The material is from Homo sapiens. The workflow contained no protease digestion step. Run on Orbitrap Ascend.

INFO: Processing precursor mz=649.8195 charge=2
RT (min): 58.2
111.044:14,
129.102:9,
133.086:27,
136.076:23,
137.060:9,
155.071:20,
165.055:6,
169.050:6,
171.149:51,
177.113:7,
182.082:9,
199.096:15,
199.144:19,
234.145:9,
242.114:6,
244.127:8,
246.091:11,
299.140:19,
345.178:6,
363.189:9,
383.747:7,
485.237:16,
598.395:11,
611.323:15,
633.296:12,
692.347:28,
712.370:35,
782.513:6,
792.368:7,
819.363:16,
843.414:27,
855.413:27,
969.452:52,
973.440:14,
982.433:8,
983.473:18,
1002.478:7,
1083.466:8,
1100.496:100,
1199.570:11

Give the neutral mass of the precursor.
Multiplying (m/z − 1.00728) by 2 gives a neutral mass of 1297.624 Da.

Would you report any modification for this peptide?
No, none to report.

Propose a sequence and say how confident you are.
VVMNYSEIESK - very strong, 99%

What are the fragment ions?
129.10	y_1-H2O
136.08	immonium Y
171.15	a_2
199.14	b_2
234.15	y_2
246.09	MN internal
345.18	y_3-H2O
363.19	y_3
692.35	y_6
855.41	y_7
969.45	y_8
1083.47	y_9-NH3
1100.50	y_9
1199.57	y_10

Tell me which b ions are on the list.
b2.

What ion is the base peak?
m/z 1100.496 is labelled y_9, which refers to the last 9 residues (MNYSEIESK), charge 1+.

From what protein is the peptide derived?
Clathrin interactor 1 (CLINT1, Q14677), residues 17 to 27.

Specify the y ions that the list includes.
y2, y3, y6, y7, y8, y9 and y10.